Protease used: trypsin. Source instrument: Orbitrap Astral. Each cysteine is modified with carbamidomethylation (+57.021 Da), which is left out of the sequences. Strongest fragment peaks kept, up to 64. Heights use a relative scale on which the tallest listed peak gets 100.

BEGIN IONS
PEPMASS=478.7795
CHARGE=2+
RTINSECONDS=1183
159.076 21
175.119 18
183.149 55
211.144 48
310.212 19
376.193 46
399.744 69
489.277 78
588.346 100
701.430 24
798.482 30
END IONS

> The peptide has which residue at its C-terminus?
Arginine, symbol R.

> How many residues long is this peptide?
Peptide length = 10 residues.

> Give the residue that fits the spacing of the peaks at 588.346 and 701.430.
That is a gap of 113.084, so it matches leucine or isoleucine (L/I) (residue mass 113.084).

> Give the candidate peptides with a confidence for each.
GTPLVLGSGR, 99%

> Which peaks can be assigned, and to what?
175.119 y1
376.193 y4
489.277 y5
588.346 y6
701.430 y7
798.482 y8
399.744 y8++
159.076 b2
183.149 internal PL-CO
211.144 internal PL
310.212 internal PLV

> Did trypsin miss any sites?
Missed sites: 0.

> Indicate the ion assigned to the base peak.
The annotation at m/z 588.346 is y6, which stands for the last 6 residues (VLGSGR), charge 1+.

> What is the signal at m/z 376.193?
mz=376.193; ion=y4; description=the last 4 residues (GSGR), charge 1+

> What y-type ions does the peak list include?
y1, y4, y5, y6, y7 and y8.